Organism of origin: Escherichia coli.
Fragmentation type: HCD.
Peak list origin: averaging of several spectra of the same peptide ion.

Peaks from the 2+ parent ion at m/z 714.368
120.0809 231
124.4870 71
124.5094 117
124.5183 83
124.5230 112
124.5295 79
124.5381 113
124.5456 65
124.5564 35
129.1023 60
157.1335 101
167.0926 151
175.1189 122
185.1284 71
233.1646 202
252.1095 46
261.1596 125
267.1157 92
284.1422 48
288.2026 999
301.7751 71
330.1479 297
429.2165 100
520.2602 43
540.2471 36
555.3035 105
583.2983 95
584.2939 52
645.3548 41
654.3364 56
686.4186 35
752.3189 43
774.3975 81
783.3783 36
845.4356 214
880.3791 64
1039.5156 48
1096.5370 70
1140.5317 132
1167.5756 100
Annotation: F immonium = 120.0809 | int(LA-CO) = 157.1335 | y1 = 175.1189 | int(LA) = 185.1284 | a2 = 233.1646 | int(GH(cam)) = 252.1095 | b2 = 261.1596 | y2 = 288.2026 | y8^2 = 520.2602 | a5 = 555.3035 | b5 = 583.2983 | y10^2 = 584.2939 | y5 = 645.3548 | b6 = 654.3364 | y6 = 774.3975 | b7 = 783.3783 | y7 = 845.4356 | y8 = 1039.5156 | y9 = 1096.5370 | b10 = 1140.5317 | y10 = 1167.5756
Best match: FLAGH(cam)AEELDLR (confidence 99%)
Formula: C63H98N18O20
Calculated monoisotopic mass: 1426.7205 Da
Explained intensity: 64%
Bonds covered: 8 of 11
Protein: Cytosol non-specific dipeptidase (pepD, P15288)